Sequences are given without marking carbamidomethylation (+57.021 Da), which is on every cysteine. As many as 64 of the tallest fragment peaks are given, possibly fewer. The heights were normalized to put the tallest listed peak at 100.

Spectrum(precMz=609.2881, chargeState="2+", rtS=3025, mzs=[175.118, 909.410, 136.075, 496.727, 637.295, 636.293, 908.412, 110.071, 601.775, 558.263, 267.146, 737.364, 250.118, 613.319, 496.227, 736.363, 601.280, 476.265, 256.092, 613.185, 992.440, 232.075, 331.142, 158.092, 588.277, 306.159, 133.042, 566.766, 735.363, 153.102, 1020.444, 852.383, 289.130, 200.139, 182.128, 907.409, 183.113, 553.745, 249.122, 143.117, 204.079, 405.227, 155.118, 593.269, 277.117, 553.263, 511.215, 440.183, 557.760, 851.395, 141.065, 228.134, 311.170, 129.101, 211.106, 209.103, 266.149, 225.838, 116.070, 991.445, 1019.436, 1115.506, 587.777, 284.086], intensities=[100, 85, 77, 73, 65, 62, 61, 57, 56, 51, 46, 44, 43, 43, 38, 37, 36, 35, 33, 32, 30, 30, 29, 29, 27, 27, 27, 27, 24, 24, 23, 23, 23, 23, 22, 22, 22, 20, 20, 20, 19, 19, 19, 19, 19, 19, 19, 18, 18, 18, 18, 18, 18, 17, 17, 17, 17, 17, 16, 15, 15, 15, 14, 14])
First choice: NLT[-18.0106]GDVCAVMR
How sure: very likely
Calculated monoisotopic mass: 1216.5693 Da; Precursor error: -6.2 ppm; Backbone bonds with an ion: 8 of 10; Source protein: SWI/SNF complex subunit SMARCC1 (SMARCC1, Q92922); Taxon: Homo sapiens; Neutral mass: 1216.562 Da; Order not shown by the fragments: N1-L2, G4-D5
Matched peaks: [(175.118, "y1+"), (306.159, "y2+"), (405.227, "y3+"), (476.265, "y4+"), (636.293, "y5+"), (735.363, "y6+"), (907.409, "y8+"), (228.134, "b2+"), (311.170, "b3+"), (158.092, "y1-NH3+"), (289.130, "y2-NH3+"), (211.106, "b2-NH3+"), (200.139, "a2+"), (256.092, "internal-T[-18.0106]GD"), (331.142, "internal-VCA"), (133.042, "imm. C(cam)")]

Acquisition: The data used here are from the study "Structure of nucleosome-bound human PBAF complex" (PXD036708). Origin (species): Homo sapiens. Experimental condition: strain: Expi293F; material: purified recombinant PBAF complex bound to acetylated nucleosome; treatment: DSS cross-linking with ADP-BeF3. For digestion, trypsin was used. Instrument: Q Exactive, HCD.